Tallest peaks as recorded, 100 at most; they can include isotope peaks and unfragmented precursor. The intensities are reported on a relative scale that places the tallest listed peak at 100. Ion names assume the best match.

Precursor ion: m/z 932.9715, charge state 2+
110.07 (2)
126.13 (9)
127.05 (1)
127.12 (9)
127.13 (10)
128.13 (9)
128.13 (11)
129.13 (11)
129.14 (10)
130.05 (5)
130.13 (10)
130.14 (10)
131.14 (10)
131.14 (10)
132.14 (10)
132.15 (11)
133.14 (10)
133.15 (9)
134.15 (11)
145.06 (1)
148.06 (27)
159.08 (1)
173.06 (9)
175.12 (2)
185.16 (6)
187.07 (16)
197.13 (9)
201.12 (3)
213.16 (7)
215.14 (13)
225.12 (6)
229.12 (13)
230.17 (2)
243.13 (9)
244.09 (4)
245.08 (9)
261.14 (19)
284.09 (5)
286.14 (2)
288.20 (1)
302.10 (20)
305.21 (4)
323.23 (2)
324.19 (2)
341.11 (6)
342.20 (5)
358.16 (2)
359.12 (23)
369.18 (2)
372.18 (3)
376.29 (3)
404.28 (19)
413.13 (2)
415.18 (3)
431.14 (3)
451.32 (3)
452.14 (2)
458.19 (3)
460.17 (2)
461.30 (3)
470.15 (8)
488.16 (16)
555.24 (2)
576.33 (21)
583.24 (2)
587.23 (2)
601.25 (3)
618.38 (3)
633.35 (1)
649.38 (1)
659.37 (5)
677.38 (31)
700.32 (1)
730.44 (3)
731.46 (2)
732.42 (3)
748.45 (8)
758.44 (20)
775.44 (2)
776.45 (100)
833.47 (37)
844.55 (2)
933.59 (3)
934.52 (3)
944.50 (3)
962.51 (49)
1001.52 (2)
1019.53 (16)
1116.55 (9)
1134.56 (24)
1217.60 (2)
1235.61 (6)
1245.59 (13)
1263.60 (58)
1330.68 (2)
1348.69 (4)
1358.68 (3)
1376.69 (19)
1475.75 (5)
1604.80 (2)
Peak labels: 148.06 -> y1; 261.14 -> y2; 404.28 -> b1; 461.30 -> b2; 576.33 -> b3; 677.38 -> b4; 776.45 -> b5; 833.47 -> b6; 962.51 -> b7; 1019.53 -> b8; 1134.56 -> b9; 1263.60 -> b10; 1376.69 -> b11; 1475.75 -> b12; 1604.80 -> b13; 130.05 -> y1-H2O; 243.13 -> y2-H2O; 372.18 -> y3-H2O; 659.37 -> b4-H2O; 758.44 -> b5-H2O; 944.50 -> b7-H2O; 1001.52 -> b8-H2O; 1116.55 -> b9-H2O; 1245.59 -> b10-H2O; 1358.68 -> b11-H2O; 376.29 -> a1; 649.38 -> a4; 748.45 -> a5; 934.52 -> a7; 1235.61 -> a10; 1348.69 -> a11; 145.06 -> GD-CO internal; 159.08 -> GE-CO internal; 173.06 -> GD internal; 185.16 -> LV-CO internal; 187.07 -> GE internal; 201.12 -> TV internal; 213.16 -> LV internal; 229.12 -> VE internal; 244.09 -> GEG internal; 245.08 -> DE internal; 284.09 -> EGD-H2O internal; 286.14 -> VGE internal; 302.10 -> EGD internal; 324.19 -> ELV-H2O internal; 342.20 -> ELV internal; 358.16 -> DEL internal; 359.12 -> GEGD internal; 415.18 -> GDEL internal; 431.14 -> EGDE internal; 305.21 -> cleaved tag; 126.13 -> reporter ion; 127.12 -> reporter ion; 127.13 -> reporter ion; 128.13 -> reporter ion; 128.13 -> reporter ion; 129.13 -> reporter ion; 129.14 -> reporter ion; 130.13 -> reporter ion; 130.14 -> reporter ion; 131.14 -> reporter ion; 131.14 -> reporter ion; 132.14 -> reporter ion; 132.15 -> reporter ion; 133.14 -> reporter ion; 133.15 -> reporter ion; 134.15 -> reporter ion
Peptide candidates:
1. (tmtpro)-VGDTVGEGDELVELE - 0.99
Molecular formula: C73[13C]7H130N16[15N]2O32 | Precursor error: +0.6 ppm | Explained intensity: 88% | Bond coverage: 14 of 14 | From protein: propionyl-CoA carboxylase (LOC103054318, A0A9F2PML3) | Taxon: Python bivittatus | Order not fixed by the main ion series: none

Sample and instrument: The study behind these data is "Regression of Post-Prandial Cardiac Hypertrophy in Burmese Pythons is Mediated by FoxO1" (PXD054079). The specimen is from Python bivittatus. The sample: material: heart ventricle tissue; mixed: pooled feeding timepoints (TMT multiplex). Protein cleavage by trypsin. The mass spectrometer used for acquisition was Q Exactive HF-X. The peak lists were processed by MaxQuant, which moves fragments of known charge to their 1+ m/z.